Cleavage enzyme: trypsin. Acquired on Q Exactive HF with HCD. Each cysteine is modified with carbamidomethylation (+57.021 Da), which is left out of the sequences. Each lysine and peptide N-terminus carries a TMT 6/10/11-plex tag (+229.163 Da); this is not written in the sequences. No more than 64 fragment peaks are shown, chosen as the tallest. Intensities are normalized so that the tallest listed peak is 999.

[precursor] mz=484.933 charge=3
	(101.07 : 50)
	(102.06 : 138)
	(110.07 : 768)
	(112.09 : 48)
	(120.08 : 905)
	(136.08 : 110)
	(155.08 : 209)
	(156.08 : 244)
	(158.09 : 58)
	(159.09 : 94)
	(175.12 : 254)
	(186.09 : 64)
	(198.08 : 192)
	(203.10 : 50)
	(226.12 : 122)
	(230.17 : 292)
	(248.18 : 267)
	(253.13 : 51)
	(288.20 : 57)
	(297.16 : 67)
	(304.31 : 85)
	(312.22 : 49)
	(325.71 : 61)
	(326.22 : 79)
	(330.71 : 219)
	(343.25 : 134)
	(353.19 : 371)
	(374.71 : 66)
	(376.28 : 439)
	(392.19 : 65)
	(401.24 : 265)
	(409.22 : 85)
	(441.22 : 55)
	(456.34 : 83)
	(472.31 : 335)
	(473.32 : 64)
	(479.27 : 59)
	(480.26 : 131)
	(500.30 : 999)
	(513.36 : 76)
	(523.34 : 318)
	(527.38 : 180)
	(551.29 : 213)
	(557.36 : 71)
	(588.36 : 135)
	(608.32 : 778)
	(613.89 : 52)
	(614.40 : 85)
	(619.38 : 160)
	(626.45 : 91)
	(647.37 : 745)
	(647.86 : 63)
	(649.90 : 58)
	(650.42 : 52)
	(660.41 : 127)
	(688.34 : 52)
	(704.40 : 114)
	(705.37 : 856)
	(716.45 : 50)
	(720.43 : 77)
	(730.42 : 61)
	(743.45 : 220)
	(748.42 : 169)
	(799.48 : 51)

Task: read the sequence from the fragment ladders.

Since the precursor at m/z 484.933 has charge 3+, its neutral mass is 1451.777 Da.

y series from the C-terminal end, starting value H2O + H+ (19.018):
y1 175.12: +156.10 = R
y3 409.22: +234.10 = possibly A + Y, or F + S, or H + P (order not shown)
y4 480.26: +71.04 = A
y5 551.29: +71.03 = A
y6 608.32: +57.03 = G
y7 705.37: +97.05 = P
Step from the last y ion to MH+: 747.41 = an open gap

b ladder, read from the N-terminal end, beginning with a proton (1.007):
b? 401.24: +400.23 = possibly G + N, after taking off the terminal +229.16 (order not shown)
b? 500.30: +99.06 = V
b? 647.37: +147.07 = F
b? 748.42: +101.05 = T

Result: [400.23]VFTPGAA[234.10]R, incomplete where a mass is shown.

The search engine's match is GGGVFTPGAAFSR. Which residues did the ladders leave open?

400.23: [+229.1629]-GGG, 400.227 by calculation
234.10: FS, 234.100 by calculation
Peptide mass: 1451.772 Da (calculated).

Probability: 0.99
Ions assigned: 175.12 is y1, 409.22 is y3, 480.26 is y4, 551.29 is y5, 608.32 is y6, 705.37 is y7, 353.19 is y7(2+), 401.24 is b3, 500.30 is b4, 647.37 is b5, 748.42 is b6, 158.09 is y1-NH3, 392.19 is y3-NH3, 688.34 is y7-NH3, 730.42 is b6-H2O, 472.31 is a4, 619.38 is a5, 720.43 is a6, 155.08 is internal-PG, 226.12 is internal-PGA, 297.16 is internal-PGAA, 112.09 is imm R-NH3, 120.08 is imm F, 230.17 is intact tag